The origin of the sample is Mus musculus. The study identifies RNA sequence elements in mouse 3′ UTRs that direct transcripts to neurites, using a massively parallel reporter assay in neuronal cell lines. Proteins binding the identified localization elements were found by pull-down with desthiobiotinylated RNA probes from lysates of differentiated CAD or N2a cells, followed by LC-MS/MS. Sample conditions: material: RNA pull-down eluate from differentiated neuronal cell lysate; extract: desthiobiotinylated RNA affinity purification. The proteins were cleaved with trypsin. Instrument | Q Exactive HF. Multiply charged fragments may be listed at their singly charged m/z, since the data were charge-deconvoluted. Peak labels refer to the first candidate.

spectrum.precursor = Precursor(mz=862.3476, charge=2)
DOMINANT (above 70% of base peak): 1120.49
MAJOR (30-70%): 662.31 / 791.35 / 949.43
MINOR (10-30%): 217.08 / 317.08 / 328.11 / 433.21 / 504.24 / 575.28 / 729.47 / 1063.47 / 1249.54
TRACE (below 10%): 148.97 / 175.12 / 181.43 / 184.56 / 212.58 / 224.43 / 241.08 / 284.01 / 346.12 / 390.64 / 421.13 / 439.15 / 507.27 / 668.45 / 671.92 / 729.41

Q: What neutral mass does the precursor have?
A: Using (m/z − 1.00728) × 2, the mass is 1722.681 Da.

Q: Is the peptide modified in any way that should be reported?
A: No, none to report.

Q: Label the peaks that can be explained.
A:
175.12,y1
433.21,y3
504.24,y4
575.28,y5
662.31,y6
791.35,y7
949.43,y9
1063.47,y10
1120.49,y11
1249.54,y12
346.12,b3
241.08,b2-18
328.11,b3-18
217.08,internal ES

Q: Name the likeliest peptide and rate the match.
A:
1. EESEEGNSAESAAEER (firm)

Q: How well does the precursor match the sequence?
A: We calculate m/z 862.3481, so the error is -0.6 ppm.